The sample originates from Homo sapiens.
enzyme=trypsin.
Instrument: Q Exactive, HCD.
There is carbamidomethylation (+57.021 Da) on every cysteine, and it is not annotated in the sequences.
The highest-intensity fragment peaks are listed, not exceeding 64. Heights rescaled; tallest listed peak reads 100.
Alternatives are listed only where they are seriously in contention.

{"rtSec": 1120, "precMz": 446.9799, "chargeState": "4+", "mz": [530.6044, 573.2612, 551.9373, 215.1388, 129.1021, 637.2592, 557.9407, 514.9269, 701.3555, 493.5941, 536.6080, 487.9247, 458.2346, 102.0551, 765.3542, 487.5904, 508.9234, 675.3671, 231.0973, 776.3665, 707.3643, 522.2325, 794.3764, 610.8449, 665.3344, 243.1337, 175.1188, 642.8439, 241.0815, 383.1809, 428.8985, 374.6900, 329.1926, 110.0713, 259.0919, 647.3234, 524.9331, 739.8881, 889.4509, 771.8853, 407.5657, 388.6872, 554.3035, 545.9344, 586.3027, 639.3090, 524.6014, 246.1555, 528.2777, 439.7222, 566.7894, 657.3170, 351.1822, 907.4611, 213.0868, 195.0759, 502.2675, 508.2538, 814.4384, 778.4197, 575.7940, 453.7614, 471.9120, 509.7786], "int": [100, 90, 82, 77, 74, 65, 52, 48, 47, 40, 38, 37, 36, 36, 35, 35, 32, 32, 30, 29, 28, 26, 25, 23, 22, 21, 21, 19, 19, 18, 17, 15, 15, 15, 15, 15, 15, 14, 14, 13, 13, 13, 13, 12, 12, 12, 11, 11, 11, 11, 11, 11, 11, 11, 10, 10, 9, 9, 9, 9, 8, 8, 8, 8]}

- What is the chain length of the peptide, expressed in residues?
  Its length is 14 residues.

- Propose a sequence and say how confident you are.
  LEEEIRHLKDEM[+15.9949]AR (0.99)

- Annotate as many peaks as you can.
  102.0551 -> imm. E; 110.0713 -> imm. H; 175.1188 -> y1; 215.1388 -> a2; 243.1337 -> b2; 246.1555 -> y2; 329.1926 -> y3-CH4SO; 351.1822 -> y6-CH4SO^2; 383.1809 -> y6^2; 428.8985 -> y10^3; 439.7222 -> y7^2; 458.2346 -> y4-CH4SO; 471.9120 -> y11^3; 502.2675 -> b8-NH3^2; 508.2538 -> y8^2; 514.9269 -> y12^3; 522.2325 -> y4; 528.2777 -> int EEIR; 554.3035 -> y9-CH4SO^2; 557.9407 -> y13^3; 573.2612 -> y5-CH4SO; 586.3027 -> y9^2; 610.8449 -> y10-CH4SO^2; 637.2592 -> y5; 642.8439 -> y10^2; 675.3671 -> y11-CH4SO^2; 701.3555 -> y6-CH4SO; 707.3643 -> y11^2; 739.8881 -> y12-CH4SO^2; 765.3542 -> y6; 771.8853 -> y12^2; 814.4384 -> y7-CH4SO; 889.4509 -> b7-H2O; 907.4611 -> b7

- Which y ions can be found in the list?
  y1, y2, y4, y5, y6, y7, y8, y9, y10, y11, y12 and y13.